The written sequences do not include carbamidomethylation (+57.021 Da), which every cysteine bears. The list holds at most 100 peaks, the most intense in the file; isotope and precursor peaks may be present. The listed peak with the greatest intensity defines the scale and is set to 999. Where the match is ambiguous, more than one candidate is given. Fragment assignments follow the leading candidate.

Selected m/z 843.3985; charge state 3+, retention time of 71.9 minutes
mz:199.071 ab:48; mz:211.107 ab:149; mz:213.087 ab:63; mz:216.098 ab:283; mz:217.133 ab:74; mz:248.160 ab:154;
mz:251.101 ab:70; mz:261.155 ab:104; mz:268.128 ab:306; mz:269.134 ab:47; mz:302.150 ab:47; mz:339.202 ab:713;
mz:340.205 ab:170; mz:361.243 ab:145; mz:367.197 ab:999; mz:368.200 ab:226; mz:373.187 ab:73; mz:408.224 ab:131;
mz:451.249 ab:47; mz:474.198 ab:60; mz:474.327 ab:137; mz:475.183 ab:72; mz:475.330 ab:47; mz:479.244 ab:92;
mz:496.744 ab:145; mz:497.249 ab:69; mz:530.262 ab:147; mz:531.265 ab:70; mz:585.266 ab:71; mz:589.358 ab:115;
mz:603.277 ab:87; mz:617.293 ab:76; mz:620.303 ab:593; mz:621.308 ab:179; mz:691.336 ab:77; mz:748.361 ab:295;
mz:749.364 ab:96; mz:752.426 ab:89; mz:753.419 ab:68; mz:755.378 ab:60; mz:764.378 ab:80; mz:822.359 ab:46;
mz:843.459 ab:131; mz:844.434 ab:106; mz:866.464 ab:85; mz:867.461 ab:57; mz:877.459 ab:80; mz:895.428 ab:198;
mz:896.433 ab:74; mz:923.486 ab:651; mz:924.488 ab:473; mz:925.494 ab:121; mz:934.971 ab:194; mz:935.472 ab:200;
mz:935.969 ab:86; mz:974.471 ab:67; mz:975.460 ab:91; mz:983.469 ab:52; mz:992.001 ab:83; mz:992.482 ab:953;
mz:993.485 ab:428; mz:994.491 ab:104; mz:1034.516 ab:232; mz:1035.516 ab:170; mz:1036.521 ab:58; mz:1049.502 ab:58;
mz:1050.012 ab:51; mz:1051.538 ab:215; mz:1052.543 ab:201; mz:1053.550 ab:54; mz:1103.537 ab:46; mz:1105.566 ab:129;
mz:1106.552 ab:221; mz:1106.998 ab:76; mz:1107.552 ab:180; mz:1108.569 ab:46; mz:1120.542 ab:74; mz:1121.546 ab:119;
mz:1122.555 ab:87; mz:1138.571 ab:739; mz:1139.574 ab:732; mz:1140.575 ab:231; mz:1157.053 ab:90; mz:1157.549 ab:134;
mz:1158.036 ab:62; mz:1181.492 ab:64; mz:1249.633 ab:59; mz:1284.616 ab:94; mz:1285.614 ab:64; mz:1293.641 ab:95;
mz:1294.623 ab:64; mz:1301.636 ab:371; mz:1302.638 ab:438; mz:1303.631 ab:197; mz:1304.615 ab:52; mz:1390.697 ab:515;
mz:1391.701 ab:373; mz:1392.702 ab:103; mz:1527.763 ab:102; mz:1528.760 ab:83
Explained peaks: b2-NH3 = 199.071; b2 = 216.098; y2 = 261.155; int PFG = 302.150; int PFGA = 373.187; y3 = 408.224; int PDFN = 474.198; int PLMH = 479.244; y9(2+) = 496.744; y9(2+)+i = 497.249; int PFGAPD = 585.266; y5-NH3 = 603.277; y5 = 620.303; y5+i = 621.308; y6 = 691.336; y7 = 748.361; y7+i = 749.364; y14-H2O(2+) = 755.378; y14(2+) = 764.378; y8 = 895.428; y8+i = 896.433; y17(2+) = 934.971; y17(2+)+i = 935.472; y17(2+)+2i = 935.969; y9-H2O = 974.471; y9-NH3 = 975.460; y18-NH3(2+) = 983.469; y18(2+) = 992.001; y9 = 992.482; y9+i = 993.485; y9+2i = 994.491; y19(2+) = 1049.502; y19(2+)+i = 1050.012; y10 = 1105.566; y21(2+) = 1157.053; y21(2+)+i = 1157.549; y12 = 1293.641; y13 = 1390.697; y13+i = 1391.701; y13+2i = 1392.702; y14 = 1527.763; y14+i = 1528.760
Top hit: TNTNDNPLMHPSTLPFGAPDFNK
Match confidence: almost certain, 99%
Other candidates: none in contention
Modified residues: none | Elemental formula: C111H166N30O36S | Explained intensity: 39% | Cleavages seen: 15 of 22 | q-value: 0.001 | Source protein: Peptidyl-dipeptidase Dcp (dcp, D8DSV3) | Location: 3-25 | Organism: Segatella baroniae | Neutral mass: 2527.174 Da | Termini: one end was not made by the enzyme | Stretches of unproven order: T1-N2, T3-N4, P7-M9, S12-T13, P19-D20, N22-K23

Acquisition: The sample derives from Segatella baroniae B14. Sample conditions: strain: B14; material: cells; medium: M2-B. enzyme=trypsin. Instrument and fragmentation method: Q Exactive HF, HCD.